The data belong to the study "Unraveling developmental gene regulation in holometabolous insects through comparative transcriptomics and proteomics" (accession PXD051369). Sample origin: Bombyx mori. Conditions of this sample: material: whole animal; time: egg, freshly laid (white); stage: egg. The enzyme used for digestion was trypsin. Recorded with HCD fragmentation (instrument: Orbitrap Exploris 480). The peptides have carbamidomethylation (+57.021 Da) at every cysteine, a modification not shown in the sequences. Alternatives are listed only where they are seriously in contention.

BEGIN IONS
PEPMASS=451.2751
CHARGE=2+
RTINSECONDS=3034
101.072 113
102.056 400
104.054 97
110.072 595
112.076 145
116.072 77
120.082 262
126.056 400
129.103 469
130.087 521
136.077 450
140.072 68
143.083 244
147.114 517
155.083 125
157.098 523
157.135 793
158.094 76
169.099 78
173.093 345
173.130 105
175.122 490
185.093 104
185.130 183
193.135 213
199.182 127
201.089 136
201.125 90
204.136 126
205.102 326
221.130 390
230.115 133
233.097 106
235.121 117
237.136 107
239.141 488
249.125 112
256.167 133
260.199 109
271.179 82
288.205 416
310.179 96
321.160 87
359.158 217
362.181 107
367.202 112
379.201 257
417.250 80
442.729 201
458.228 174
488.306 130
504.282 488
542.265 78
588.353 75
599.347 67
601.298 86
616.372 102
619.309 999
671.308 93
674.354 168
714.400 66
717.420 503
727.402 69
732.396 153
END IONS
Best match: ALTQEVIK - high, 98%
Chemical formula: C40H72N10O13 | Theoretical neutral mass: 900.5280 Da | Matched intensity: 26% | Bonds covered: 4 of 7 | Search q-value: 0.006 | Precursor neutral mass: 900.536 Da
Explained peaks: a(2) at 157.135; y(1)-17 at 130.087; y(1) at 147.114; y(6) at 717.420; y(1)-18 at 129.103; imm E at 102.056; b(2) at 185.130; imm Q at 101.072; y(2) at 260.199; y(5) at 616.372; y(5)-17 at 599.347